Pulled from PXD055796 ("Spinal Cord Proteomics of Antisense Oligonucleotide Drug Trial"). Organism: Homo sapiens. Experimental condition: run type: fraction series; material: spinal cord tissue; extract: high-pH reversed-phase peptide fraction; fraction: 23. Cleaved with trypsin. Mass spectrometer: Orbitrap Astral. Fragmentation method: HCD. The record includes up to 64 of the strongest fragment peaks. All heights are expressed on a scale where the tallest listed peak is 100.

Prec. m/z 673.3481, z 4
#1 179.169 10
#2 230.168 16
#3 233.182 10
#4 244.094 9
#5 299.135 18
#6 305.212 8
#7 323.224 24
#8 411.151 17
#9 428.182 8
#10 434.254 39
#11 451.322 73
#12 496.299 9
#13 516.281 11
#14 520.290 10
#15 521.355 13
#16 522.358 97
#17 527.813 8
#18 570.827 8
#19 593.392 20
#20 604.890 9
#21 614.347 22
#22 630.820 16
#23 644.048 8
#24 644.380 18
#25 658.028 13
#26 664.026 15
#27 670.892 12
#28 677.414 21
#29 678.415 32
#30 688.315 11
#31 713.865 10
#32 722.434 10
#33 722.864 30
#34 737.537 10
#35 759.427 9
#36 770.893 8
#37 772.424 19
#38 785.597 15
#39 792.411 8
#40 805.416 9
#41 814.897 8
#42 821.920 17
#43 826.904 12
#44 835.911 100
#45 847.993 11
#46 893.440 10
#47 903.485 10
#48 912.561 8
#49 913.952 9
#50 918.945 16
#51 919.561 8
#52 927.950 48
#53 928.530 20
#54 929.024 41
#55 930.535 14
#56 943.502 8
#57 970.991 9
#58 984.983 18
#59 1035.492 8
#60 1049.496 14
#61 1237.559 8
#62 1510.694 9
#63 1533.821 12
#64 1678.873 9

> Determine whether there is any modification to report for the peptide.
Yes, specifically a TMTpro tag on the N-terminus and a TMTpro tag on K19.

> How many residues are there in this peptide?
19 residues long.

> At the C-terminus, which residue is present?
K (lysine).

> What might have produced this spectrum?
1. (tmtpro)-EPVEETDRPSPEPSNEAAK(tmtpro) (99%)

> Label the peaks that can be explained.
m/z 451.322: y1
m/z 522.358: y2
m/z 593.392: y3
m/z 722.434: y4
m/z 434.254: b1
m/z 759.427: b4
m/z 630.820: b8²⁺
m/z 722.864: b10²⁺
m/z 835.911: b12²⁺
m/z 927.950: b14²⁺
m/z 984.983: b15²⁺
m/z 1049.496: b16²⁺
m/z 893.440: y14-NH3²⁺
m/z 713.865: b10-H2O²⁺
m/z 826.904: b12-H2O²⁺
m/z 918.945: b14-H2O²⁺
m/z 244.094: internal NE
m/z 299.135: internal PSN
m/z 305.212: whole tag